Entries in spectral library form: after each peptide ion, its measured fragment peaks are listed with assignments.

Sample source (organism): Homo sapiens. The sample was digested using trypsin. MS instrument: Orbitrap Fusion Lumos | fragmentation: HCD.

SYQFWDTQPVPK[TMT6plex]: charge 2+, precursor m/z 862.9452
110.071	4	?
120.080	7	imm. F
136.075	11	imm. Y
159.077	2	?
159.091	6	imm. W
169.133	4	?
173.129	2	?
175.118	3	?
178.326	18	?
188.159	2	?
199.073	2	?
212.103	2	?
223.107	16	a2
230.169	35	tag ion
231.113	3	?
240.097	4	?
248.138	3	QF-CO internal
251.102	5	b2
263.089	4	?
276.134	3	QF internal
292.129	3	YQ internal
302.111	2	WD internal
306.159	2	FW-CO internal
313.242	2	?
316.201	3	?
327.130	3	?
330.267	2	?
334.154	3	FW internal
343.253	2	?
369.220	2	?
376.276	10	y1
379.162	13	b3
449.180	3	FWD internal
472.329	2	?
473.329	100	y2
473.408	2	?
505.332	6	?
526.233	4	b4
572.398	4	y3
669.450	31	y4
733.445	9	?
764.448	4	?
779.487	4	?
780.477	6	y5-NH3
790.467	12	?
813.469	3	?
813.965	5	?
822.970	3	?
831.470	3	?
856.509	3	?
870.003	2	?
870.514	5	?
875.548	5	?
898.545	5	y6
903.549	6	?
927.540	3	?
935.044	3	?
940.535	4	?
949.051	3	?
949.539	3	?
995.552	3	?
1013.578	4	y7
1066.607	3	?
1427.512	2	?
Posterior probability: 99%